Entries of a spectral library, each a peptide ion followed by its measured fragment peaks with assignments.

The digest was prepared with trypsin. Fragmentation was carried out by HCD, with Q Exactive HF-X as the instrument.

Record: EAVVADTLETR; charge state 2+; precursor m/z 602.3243
1003.55 13 (y9)
1001.55 6
904.48 60 (y8)
872.52 4
832.50 16
805.41 100 (y7)
787.41 5 (y7-H2O)
773.44 10
734.38 48 (y6)
648.37 7
645.38 5
619.35 28 (y5)
585.35 9
584.33 6
567.34 6
518.30 9 (y4)
489.29 8
418.47 4
405.22 5 (y3)
399.23 4 (b4)
390.21 11
381.22 11 (b4-H2O)
373.19 6
371.24 6 (a4)
357.22 4
353.22 13
332.13 5
300.95 9
300.16 39 (b3)
286.14 6 (internal VAD)
282.15 16 (b3-H2O)
276.17 12 (y2)
254.15 12
230.12 5
218.15 8
215.14 4 (internal TL)
203.09 6
201.13 8
201.09 61 (b2)
199.18 4
199.15 9 (internal VV)
186.09 4
185.13 7
183.08 11 (b2-H2O)
175.12 15 (y1)
175.09 6
173.13 7
173.09 17 (a2)
171.15 15 (internal VV-CO)
171.12 9 (internal AV)
157.14 10
155.08 7
147.11 10
143.12 7 (internal AV-CO)
136.08 10
133.09 10
130.09 7
129.10 22
127.09 7
120.08 7
110.07 6
104.05 4
102.06 4 (a1)
101.07 5
Confidence in the match: confident

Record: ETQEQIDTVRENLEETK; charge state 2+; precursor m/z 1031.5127
1814.87 11 (b15)
1703.81 4 (y14)
1686.80 6 (y14-NH3)
1685.82 9 (b14)
1574.78 5 (y13)
1557.75 5 (y13-NH3)
1556.78 6 (b13)
1447.74 5
1446.75 9 (y12)
1443.67 3 (b12)
1334.65 5
1333.68 17 (y11)
1329.63 3 (b11)
1316.63 4 (y11-NH3)
1236.61 4
1218.64 18 (y10)
1200.59 4 (b10)
1022.51 100 (parent-H2O(2+))
1018.53 9 (y8)
1014.00 9
1013.52 7
1009.50 6
1000.49 4 (y8-H2O)
967.00 10 (y16(2+))
958.46 4 (b16(2+))
916.47 10 (y15(2+))
907.95 7 (y15-NH3(2+))
868.42 4
862.41 3 (y7)
852.43 7 (y14(2+))
844.37 5 (b7)
787.91 9 (y13(2+))
733.37 4 (y6)
729.38 8
711.33 5 (b6-H2O)
701.35 5
619.33 4 (y5)
616.26 7 (b5)
598.25 6 (b5-H2O)
588.27 4
587.27 3
584.38 5
506.25 11 (y4)
488.20 5 (b4)
487.22 4 (internal TQEQ)
470.19 8 (b4-H2O)
377.21 13 (y3)
359.20 9 (y3-H2O)
359.16 4 (b3)
341.15 11 (b3-H2O)
323.14 7
300.95 6
258.11 8 (internal QE)
248.16 36 (y2)
230.15 4 (y2-H2O)
213.09 4 (b2-H2O)
147.11 13 (y1)
130.09 6 (y1-NH3)
129.10 9 (y1-H2O)
114.67 4
114.66 11
114.62 10
114.61 16
101.07 6 (immonium Q)
Confidence in the match: confident